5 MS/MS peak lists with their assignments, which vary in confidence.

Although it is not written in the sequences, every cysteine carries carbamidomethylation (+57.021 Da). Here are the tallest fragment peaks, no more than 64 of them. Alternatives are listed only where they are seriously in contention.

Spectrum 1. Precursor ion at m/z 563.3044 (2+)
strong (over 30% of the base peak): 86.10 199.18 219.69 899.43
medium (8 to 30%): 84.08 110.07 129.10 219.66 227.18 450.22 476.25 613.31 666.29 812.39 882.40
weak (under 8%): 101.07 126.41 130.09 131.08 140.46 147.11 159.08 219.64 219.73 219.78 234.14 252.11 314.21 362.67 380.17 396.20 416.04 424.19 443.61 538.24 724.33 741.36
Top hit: LISAQHNQSK, 0.99
Modified residues: none
Order not fixed by the main ion series: N7-Q8
Assignments:
- Imm-K-NH3, 84.08
- Imm-L/I, 86.10
- Imm-Q, 101.07
- Imm-H, 110.07
- y1-H2O, 129.10
- y1-NH3, 130.09
- int SA-CO, 131.08
- y1, 147.11
- int SA, 159.08
- a2, 199.18
- b2, 227.18
- y2, 234.14
- int HN, 252.11
- b3, 314.21
- y6-NH3^2, 362.67
- int QHN, 380.17
- int SAQH, 424.19
- y8^2, 450.22
- y4, 476.25
- y5, 613.31
- y6-NH3, 724.33
- y6, 741.36
- y7, 812.39
- y8-NH3, 882.40
- y8, 899.43

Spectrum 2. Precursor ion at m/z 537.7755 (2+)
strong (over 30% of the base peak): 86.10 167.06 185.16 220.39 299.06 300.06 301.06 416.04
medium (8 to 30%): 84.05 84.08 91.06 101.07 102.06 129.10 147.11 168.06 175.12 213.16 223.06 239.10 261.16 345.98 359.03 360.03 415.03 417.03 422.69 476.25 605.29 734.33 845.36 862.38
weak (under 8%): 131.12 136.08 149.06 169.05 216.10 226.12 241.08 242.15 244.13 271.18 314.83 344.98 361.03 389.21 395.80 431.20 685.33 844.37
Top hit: VLQEESQNK, 0.99
Modified residues: none
Order not fixed by the main ion series: V1-L2
Assignments:
- Imm-E-H2O, 84.05
- Imm-K-NH3, 84.08
- Imm-L/I, 86.10
- Imm-Q, 101.07
- Imm-E, 102.06
- y1-H2O, 129.10
- y1, 147.11
- a2, 185.16
- b2, 213.16
- y2-NH3, 244.13
- y2, 261.16
- y3, 389.21
- y7-H2O^2, 422.69
- y4, 476.25
- y5, 605.29
- y6, 734.33
- y7-H2O, 844.37
- y7-NH3, 845.36
- y7, 862.38

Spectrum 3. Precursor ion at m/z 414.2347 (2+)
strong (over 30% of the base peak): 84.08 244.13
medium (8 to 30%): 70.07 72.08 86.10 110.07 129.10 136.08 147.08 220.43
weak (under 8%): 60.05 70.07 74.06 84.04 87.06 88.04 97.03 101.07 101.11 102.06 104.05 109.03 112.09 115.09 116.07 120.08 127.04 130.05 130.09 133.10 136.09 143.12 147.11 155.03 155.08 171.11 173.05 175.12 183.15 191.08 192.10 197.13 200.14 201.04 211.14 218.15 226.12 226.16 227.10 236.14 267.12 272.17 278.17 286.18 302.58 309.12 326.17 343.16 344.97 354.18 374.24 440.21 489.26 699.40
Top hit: AGPLDGVAK, 0.99
Modified residues: none
Order not fixed by the main ion series: A1-G2, G6-V7
Assignments:
- Imm-P, 70.07
- Imm-V, 72.08
- Imm-K-NH3, 84.08
- Imm-L/I, 86.10
- Imm-D, 88.04
- a2, 101.07
- Imm-K, 101.11
- y1-H2O, 129.10
- y1-NH3, 130.09
- y1, 147.11
- y2-H2O, 200.14
- y2, 218.15
- b3, 226.12
- y4, 374.24
- y5, 489.26
- y7, 699.40

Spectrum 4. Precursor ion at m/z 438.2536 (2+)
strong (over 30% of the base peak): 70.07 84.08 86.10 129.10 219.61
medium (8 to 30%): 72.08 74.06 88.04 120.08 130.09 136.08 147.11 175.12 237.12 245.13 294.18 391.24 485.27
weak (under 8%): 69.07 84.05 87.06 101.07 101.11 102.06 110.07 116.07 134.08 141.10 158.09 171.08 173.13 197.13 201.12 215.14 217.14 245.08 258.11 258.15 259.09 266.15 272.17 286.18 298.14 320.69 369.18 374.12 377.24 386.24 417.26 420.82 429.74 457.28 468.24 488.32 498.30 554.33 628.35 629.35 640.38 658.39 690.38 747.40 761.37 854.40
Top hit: KGEAVPFK, 0.80
Assignments:
- Imm-P, 70.07
- Imm-V, 72.08
- Imm-E-H2O, 84.05
- Imm-K-NH3, 84.08
- a1, 101.11
- Imm-E, 102.06
- Imm-F, 120.08
- y1-H2O, 129.10
- y1-NH3, 130.09
- y1, 147.11
- int GEA, 258.11
- y2, 294.18
- b3-NH3, 298.14
- b4-NH3, 369.18
- y3, 391.24
- prec-NH3^2, 429.74
- a5, 457.28
- b5-NH3, 468.24
- b5, 485.27
- y6, 690.38
- y7, 747.40

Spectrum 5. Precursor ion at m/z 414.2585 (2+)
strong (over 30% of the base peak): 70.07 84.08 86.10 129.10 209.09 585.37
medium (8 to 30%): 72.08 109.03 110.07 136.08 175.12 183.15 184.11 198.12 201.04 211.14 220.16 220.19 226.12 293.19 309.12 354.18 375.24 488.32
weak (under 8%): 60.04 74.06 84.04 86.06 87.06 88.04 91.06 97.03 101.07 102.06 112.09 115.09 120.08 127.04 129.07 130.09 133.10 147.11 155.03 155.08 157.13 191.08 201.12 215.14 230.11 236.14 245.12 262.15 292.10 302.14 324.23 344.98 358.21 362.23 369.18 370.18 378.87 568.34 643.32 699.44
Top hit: NKPLISR, 0.90
Modified residues: none
Order not fixed by the main ion series: N1-K2
Assignments:
- Imm-S, 60.04
- Imm-P, 70.07
- Imm-K-NH3, 84.08
- Imm-L/I, 86.10
- a1, 87.06
- Imm-R-NH3, 112.09
- y1, 175.12
- b2-NH3, 226.12
- y2-NH3, 245.12
- y2, 262.15
- y5^2, 293.19
- int PLI, 324.23
- y3-NH3, 358.21
- y3, 375.24
- y4, 488.32
- y5-NH3, 568.34
- y5, 585.37

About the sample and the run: Peptides were produced with trypsin as the protease. Measured on Q Exactive HF (HCD).